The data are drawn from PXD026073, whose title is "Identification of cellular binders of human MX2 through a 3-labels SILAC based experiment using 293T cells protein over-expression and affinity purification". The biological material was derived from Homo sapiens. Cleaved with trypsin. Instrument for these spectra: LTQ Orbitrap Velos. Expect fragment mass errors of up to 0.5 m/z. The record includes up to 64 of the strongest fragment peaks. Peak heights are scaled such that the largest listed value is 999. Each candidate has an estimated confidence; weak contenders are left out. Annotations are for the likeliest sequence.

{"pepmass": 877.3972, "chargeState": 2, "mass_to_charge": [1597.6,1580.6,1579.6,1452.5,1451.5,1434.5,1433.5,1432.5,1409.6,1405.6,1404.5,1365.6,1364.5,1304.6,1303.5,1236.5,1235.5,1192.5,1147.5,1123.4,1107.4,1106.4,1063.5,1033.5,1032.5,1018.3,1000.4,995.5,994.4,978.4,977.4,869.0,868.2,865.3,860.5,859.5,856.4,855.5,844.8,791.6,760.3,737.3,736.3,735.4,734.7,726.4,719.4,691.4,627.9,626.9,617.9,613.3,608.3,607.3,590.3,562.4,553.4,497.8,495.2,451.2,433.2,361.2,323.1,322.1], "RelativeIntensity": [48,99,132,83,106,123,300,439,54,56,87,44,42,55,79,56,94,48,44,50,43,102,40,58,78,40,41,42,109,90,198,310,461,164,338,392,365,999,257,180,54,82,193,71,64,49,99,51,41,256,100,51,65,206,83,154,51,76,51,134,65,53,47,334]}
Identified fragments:
m/z 322.1: y2 +FR
m/z 451.2: y3 +E
m/z 607.3: y4 +R
m/z 736.3: y5 +E
m/z 865.3: y6 +E
m/z 994.4: y7 +E
m/z 497.8: y7++
m/z 1123.4: y8 +E
m/z 562.4: y8++
m/z 626.9: y9++ +E
m/z 691.4: y10++ +E
m/z 734.7: y11++ +S
m/z 791.6: y12++ +L
m/z 760.3: b7
m/z 1018.3: b9 +EE
m/z 1147.5: b10 +E
m/z 1303.5: b11 +R
m/z 1432.5: b12 +E
m/z 1579.6: b13 +F
m/z 433.2: y3-H2O
m/z 590.3: y4-NH3
m/z 719.4: y5-NH3
m/z 977.4: y7-NH3
m/z 1106.4: y8-NH3
m/z 553.4: y8-H2O++
m/z 1235.5: y9-NH3
m/z 617.9: y9-H2O++
m/z 1364.5: y10-NH3
m/z 1451.5: y11-NH3
m/z 613.3: b6-H2O
m/z 1000.4: b9-H2O
m/z 1404.5: a12
m/z 868.2: precursor-H2O++
m/z 608.3: y4 isotope
m/z 737.3: y5 isotope
m/z 978.4: y7-NH3 isotope
m/z 995.5: y7 isotope
m/z 1107.4: y8-NH3 isotope
m/z 1236.5: y9-NH3 isotope
m/z 1304.6: b11 isotope
m/z 1365.6: y10-NH3 isotope
m/z 1433.5: b12 isotope
m/z 1452.5: y11-NH3 isotope
m/z 1580.6: b13 isotope
Possible peptides:
- TALSEEEEEEREFR (99%)
Modified residues: none; Molecular formula: C72H112N20O31; Calculated monoisotopic mass: 1752.7802 Da; Precursor error: -0.2 ppm; Cleavages seen: 12 of 13; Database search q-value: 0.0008; Protein: Midasin (MDN1, Q9NU22); Position in protein: 3562-3575; Neutral mass: 1752.780 Da; Order not shown by the fragments: T1-A2